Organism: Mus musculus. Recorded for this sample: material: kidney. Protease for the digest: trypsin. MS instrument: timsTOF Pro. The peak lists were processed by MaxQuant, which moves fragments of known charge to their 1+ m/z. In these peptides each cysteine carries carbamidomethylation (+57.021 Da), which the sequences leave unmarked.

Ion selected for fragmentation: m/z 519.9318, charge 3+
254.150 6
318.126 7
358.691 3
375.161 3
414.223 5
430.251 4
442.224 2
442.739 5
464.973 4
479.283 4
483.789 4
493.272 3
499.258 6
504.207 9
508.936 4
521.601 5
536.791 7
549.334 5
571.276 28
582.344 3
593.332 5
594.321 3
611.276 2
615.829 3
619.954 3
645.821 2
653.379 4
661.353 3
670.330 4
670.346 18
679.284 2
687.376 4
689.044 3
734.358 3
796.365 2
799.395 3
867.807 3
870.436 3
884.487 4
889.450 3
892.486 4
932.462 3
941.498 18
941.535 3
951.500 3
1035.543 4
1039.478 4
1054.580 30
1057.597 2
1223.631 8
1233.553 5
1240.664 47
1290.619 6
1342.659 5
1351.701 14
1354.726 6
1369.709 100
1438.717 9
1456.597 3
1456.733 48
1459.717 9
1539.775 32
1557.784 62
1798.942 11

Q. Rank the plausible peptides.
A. TSEWIGTLVMQHR (0.99)

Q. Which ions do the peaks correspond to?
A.
318.126	b3
414.223	y10+++
442.739	y7++
504.207	b4
571.276	y4
670.346	y5
870.436	b8-H2O
884.487	y7
941.498	y8
1054.580	y9
1223.631	y10-NH3
1240.664	y10
1351.701	y11-H2O
1369.709	y11
1438.717	y12-H2O
1456.733	y12
1557.784	precursor